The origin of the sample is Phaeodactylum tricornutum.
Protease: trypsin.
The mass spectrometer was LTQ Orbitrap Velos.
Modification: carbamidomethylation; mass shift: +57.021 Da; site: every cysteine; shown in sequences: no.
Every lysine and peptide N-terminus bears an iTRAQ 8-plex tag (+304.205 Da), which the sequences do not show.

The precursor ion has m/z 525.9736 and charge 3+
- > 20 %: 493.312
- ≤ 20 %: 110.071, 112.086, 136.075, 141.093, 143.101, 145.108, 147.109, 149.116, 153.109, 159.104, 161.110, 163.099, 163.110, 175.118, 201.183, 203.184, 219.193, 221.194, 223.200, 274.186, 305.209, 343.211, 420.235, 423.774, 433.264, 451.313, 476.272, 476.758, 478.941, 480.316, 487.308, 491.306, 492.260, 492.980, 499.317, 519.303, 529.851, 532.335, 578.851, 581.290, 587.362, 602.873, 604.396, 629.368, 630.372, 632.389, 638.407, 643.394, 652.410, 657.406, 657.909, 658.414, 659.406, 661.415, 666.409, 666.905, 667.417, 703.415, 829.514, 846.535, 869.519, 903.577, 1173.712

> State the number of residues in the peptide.
The peptide is 8 residues long.

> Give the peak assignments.
175.118: y1, 274.186: y2, 420.235: b1, 519.303: b2, 632.389: b3, 703.415: b4, 343.211: y3-H3PO4, 846.535: y5-H3PO4, 423.774: y5-H3PO4++, 480.316: y6-H3PO4++, 529.851: y7-H3PO4++, 602.873: b6-H3PO4++, 652.410: b7-H3PO4++, 491.306: a2, 604.396: a3, 493.312: precursor-H3PO4+++, 112.086: imm. R-NH3, 305.209: cleaved tag

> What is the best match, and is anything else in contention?
DVIAKS[Phospho]VR
Chance of being right: 99%

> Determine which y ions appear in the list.
y1 and y2.

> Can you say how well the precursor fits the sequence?
The calculated m/z equals 525.9742; accordingly, the error equals -1.1 ppm.

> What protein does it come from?
Uncharacterized protein (PTTT1_LOCUS26310, A0A8J9S6G7), residues 167 to 174.

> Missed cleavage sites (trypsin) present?
n = 1; after K5.